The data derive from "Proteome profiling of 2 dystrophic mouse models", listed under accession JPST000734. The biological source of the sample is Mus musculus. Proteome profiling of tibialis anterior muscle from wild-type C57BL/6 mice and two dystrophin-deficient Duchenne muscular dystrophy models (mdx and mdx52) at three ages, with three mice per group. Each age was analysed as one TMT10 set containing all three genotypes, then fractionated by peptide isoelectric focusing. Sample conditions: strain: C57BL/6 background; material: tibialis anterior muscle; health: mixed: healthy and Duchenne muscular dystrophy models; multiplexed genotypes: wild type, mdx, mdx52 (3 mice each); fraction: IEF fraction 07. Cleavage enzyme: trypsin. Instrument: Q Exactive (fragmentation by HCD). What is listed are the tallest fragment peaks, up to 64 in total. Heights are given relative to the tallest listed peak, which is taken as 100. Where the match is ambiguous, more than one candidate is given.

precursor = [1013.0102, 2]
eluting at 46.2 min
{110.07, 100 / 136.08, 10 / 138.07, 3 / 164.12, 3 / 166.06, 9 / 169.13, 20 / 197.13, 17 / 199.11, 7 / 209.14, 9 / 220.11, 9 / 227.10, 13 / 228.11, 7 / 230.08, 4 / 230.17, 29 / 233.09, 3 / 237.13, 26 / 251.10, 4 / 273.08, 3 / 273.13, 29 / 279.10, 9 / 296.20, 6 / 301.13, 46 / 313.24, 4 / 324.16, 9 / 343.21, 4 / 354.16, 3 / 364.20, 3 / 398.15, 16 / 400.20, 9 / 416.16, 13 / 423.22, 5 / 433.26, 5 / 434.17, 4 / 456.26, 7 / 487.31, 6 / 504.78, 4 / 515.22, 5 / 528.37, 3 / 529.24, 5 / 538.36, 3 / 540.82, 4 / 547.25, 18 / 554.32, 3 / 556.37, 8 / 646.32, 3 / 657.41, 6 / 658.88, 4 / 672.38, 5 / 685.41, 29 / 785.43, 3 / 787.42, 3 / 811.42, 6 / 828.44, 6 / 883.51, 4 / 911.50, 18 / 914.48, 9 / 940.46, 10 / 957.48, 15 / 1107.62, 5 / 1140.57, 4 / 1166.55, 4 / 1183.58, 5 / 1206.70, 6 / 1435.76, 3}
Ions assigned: 547.25 (y(4)) | 646.32 (y(5) +V) | 828.44 (b(5)) | 957.48 (b(6) +E) | 1183.58 (b(8) +PE) | 529.24 (y(4)-H2O) | 811.42 (b(5)-NH3) | 940.46 (b(6)-NH3) | 1166.55 (b(8)-NH3) | 110.07 (immonium H) | 136.08 (immonium Y) | 230.17 (tag ion)
Putative peptide: [TMT6plex]-GDPTK[Succinyl]EPEPVVHYDI
P(correct): 0.40
Neutral mass: 2024.006 Da